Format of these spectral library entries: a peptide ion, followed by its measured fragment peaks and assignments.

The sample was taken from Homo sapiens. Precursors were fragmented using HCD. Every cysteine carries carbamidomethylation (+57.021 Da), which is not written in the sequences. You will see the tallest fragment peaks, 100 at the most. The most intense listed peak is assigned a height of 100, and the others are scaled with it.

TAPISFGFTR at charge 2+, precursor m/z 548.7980
120.082 : 3 "imm. F"
129.103 : 1
136.077 : 4
145.098 : 12 "a2"
147.114 : 1
159.093 : 1
173.094 : 10 "b2"
175.121 : 2 "y1"
183.151 : 23 "PI-CO internal"
187.146 : 2
211.146 : 16 "PI internal"
215.141 : 2
231.115 : 1
244.168 : 1
270.146 : 2 "b3"
298.179 : 4 "PIS internal"
423.237 : 1 "y3"
435.190 : 1
453.750 : 4 "y8-H2O++"
462.754 : 100 "y8++"
480.261 : 7 "y4"
498.273 : 2 "y9++"
539.788 : 1 "precursor-H2O++"
540.294 : 1 "precursor-H2O++ 13C"
541.943 : 7
542.277 : 6
542.611 : 3
545.273 : 2
545.776 : 3
595.853 : 2
596.346 : 1
602.318 : 2
615.326 : 1
627.331 : 8 "y5"
653.305 : 1
683.852 : 3
714.363 : 51 "y6"
738.401 : 2
827.448 : 8 "y7"
924.502 : 24 "y8"
Reliability: near certain, 99%

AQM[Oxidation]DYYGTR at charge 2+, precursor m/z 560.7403
110.071 : 2
120.081 : 4
129.066 : 1
129.102 : 4
136.076 : 8 "imm. Y"
141.102 : 6
147.113 : 1
155.081 : 4
158.093 : 1 "y1-NH3"
166.050 : 13
167.081 : 1
169.097 : 4
172.107 : 4 "a2"
175.119 : 11 "y1"
183.076 : 44 "b2-NH3"
191.117 : 1
195.076 : 4
199.072 : 1
200.103 : 63 "b2"
212.102 : 2
246.180 : 6
255.019 : 1
259.074 : 4
259.141 : 1 "y2-NH3"
263.068 : 5 "M[Oxidation]D internal"
271.103 : 2
276.100 : 2 "QM[Oxidation] internal"
276.165 : 4 "y2"
283.140 : 5 "b3-CH4SO"
284.008 : 4
315.177 : 1 "y3-H2O"
316.128 : 4
316.162 : 3 "y3-NH3"
333.149 : 1
333.188 : 40 "y3"
347.138 : 7 "b3"
363.129 : 1
368.157 : 2
370.996 : 1
374.102 : 12
420.186 : 1
426.131 : 5 "M[Oxidation]DY internal"
427.128 : 2
427.724 : 2
429.194 : 8 "y7-CH4SO++"
453.179 : 1
453.974 : 1
455.967 : 1
461.191 : 4 "y7++"
462.164 : 2 "b4"
465.959 : 2
468.973 : 2
475.704 : 1
476.249 : 6
479.223 : 4 "y4-NH3"
484.217 : 8
486.935 : 1
493.718 : 1
496.251 : 49 "y4"
496.995 : 7
509.170 : 4
511.223 : 23
512.218 : 1
516.216 : 23 "y8-H2O++"
519.729 : 1
520.229 : 4
525.218 : 2 "y8++"
528.739 : 7 "precursor-CH4SO++"
534.215 : 4
537.164 : 2
543.222 : 38
659.315 : 47 "y5"
673.292 : 1
675.305 : 4
757.393 : 4
774.341 : 62 "y6"
784.330 : 2
788.329 : 1
790.327 : 5
830.353 : 8
854.436 : 6
855.452 : 1
857.377 : 81 "y7-CH4SO"
904.396 : 2
919.364 : 3
920.362 : 4
921.377 : 100 "y7"
951.499 : 13
968.409 : 7
985.400 : 1
1032.408 : 9 "y8-NH3"
1065.214 : 1
Reliability: near certain, 99%

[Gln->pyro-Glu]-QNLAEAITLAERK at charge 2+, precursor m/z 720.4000
101.072 : 11 "imm. Q"
102.056 : 4 "imm. E"
110.072 : 25
120.082 : 64
129.103 : 31 "y1-H2O"
130.066 : 4
130.087 : 12 "y1-NH3"
136.076 : 52
147.113 : 23 "y1"
155.082 : 4
157.134 : 7 "LA-CO internal"
159.092 : 14
167.779 : 4
169.134 : 5
171.076 : 4
173.093 : 5 "AE-CO internal"
173.129 : 13
175.119 : 12
183.150 : 6
185.129 : 11 "LA internal"
185.166 : 5
187.144 : 4 "IT-CO internal"
201.088 : 33 "AE internal"
201.124 : 29
207.113 : 20
213.089 : 4
215.139 : 6 "IT internal"
216.097 : 4
219.080 : 5
219.149 : 4
223.110 : 4
225.123 : 4
226.082 : 10 "b2"
229.119 : 5
235.109 : 11
237.124 : 12
240.134 : 7
242.150 : 7
244.167 : 6
258.109 : 4
258.145 : 4
260.199 : 3
272.124 : 17 "AEA internal"
303.215 : 5 "y2"
311.172 : 39 "a3"
316.151 : 6
332.164 : 4
339.167 : 100 "b3"
366.130 : 5
382.209 : 11 "a4"
387.205 : 4
393.179 : 3 "b4-NH3"
410.204 : 71 "b4"
432.258 : 4 "y3"
447.189 : 4
503.294 : 25 "y4"
515.801 : 5 "y9++"
522.218 : 3 "b5-NH3"
539.246 : 38 "b5"
543.325 : 14
551.316 : 14 "y10++"
553.051 : 4
589.334 : 5
593.264 : 4 "b6-NH3"
609.292 : 4
610.284 : 30 "b6"
616.374 : 21 "y5"
617.386 : 4
638.361 : 4
711.898 : 4
712.867 : 5
717.429 : 76 "y6"
725.467 : 6
730.411 : 5
735.370 : 4
742.418 : 11
773.453 : 4
800.362 : 5
806.396 : 5
830.513 : 55 "y7"
865.393 : 11
880.485 : 6
901.549 : 71 "y8"
907.453 : 4
910.952 : 4
926.445 : 5
928.459 : 3
939.524 : 11
952.554 : 13
961.492 : 6
961.993 : 9
994.424 : 5
1012.557 : 4
1023.472 : 4
1026.554 : 6
1030.593 : 36 "y9"
1052.455 : 19
1053.442 : 4
1101.625 : 16 "y10"
1108.579 : 4
Reliability: near certain, 99%

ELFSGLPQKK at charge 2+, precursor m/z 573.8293
120.081 : 69 "imm. F"
120.089 : 3
125.407 : 1
129.066 : 3
129.102 : 12 "y1-H2O"
130.087 : 9 "y1-NH3"
136.076 : 2
137.491 : 2
138.159 : 1
141.066 : 2
143.118 : 2
147.113 : 11 "y1"
152.107 : 2
163.673 : 1
197.128 : 27
207.113 : 15 "FS-CO internal"
215.139 : 80 "a2"
217.097 : 3 "FS-H2O internal"
225.123 : 12 "b2-H2O"
226.119 : 42 "PQ internal"
228.442 : 2
235.107 : 11 "FS internal"
239.151 : 3
240.133 : 2 "SGL-H2O internal"
243.133 : 30 "b2"
257.159 : 3 "QK internal"
257.197 : 4 "y2-H2O"
258.144 : 2 "SGL internal"
259.596 : 2
274.119 : 3 "FSG-H2O internal"
275.207 : 17 "y2"
292.130 : 4 "FSG internal"
311.200 : 2
337.187 : 3
344.197 : 3
354.214 : 39 "PQK internal"
372.187 : 14 "b3-H2O"
377.219 : 5
379.733 : 3
386.240 : 2 "y3-NH3"
413.133 : 2
413.249 : 3
434.101 : 2
441.213 : 5
452.764 : 4 "y8++"
459.218 : 3 "b4-H2O"
465.281 : 5
467.296 : 3 "LPQK internal"
482.307 : 4 "y4-H2O"
483.299 : 4
497.240 : 3
498.234 : 17
500.319 : 100 "y4"
516.242 : 3 "b5-H2O"
530.653 : 2
544.342 : 2
613.407 : 4 "y5"
655.612 : 3
670.424 : 34 "y6"
722.427 : 3
744.821 : 2
757.456 : 65 "y7"
904.520 : 42 "y8"
1051.030 : 3
1178.128 : 3
Reliability: near certain, 99%

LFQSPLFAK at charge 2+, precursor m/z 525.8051
115.087 : 1
120.081 : 61 "imm. F"
129.103 : 6 "y1-H2O"
130.087 : 3 "y1-NH3"
134.666 : 1
134.994 : 7
136.076 : 5
145.033 : 2
147.113 : 8 "y1"
165.102 : 2
166.965 : 2
175.119 : 2
185.166 : 1
201.124 : 1 "y2-NH3"
211.143 : 1 "PL internal"
216.098 : 2 "QS internal"
218.151 : 6 "y2"
233.165 : 100 "a2"
259.109 : 2
261.160 : 33 "b2"
276.136 : 9 "FQ internal"
276.943 : 1
279.136 : 2
296.126 : 1
313.664 : 1
314.958 : 2
332.969 : 3
350.983 : 3
355.127 : 2
358.215 : 2 "PLF internal"
360.948 : 2
365.220 : 9 "y3"
366.218 : 2
381.215 : 2
389.221 : 2 "b3"
390.955 : 1
409.210 : 3
416.970 : 1
420.969 : 3
422.002 : 2
445.245 : 2 "SPLF internal"
478.972 : 2
479.823 : 2
516.283 : 2
528.278 : 1
556.283 : 3 "b5-NH3"
571.382 : 3
573.304 : 2 "b5"
575.357 : 21 "y5"
626.329 : 2
644.374 : 2 "y6-H2O"
662.388 : 49 "y6"
755.411 : 3
772.437 : 15 "y7-H2O"
773.282 : 3
773.422 : 45 "y7-NH3"
790.447 : 53 "y7"
937.518 : 9 "y8"
1078.951 : 2
Reliability: near certain, 99%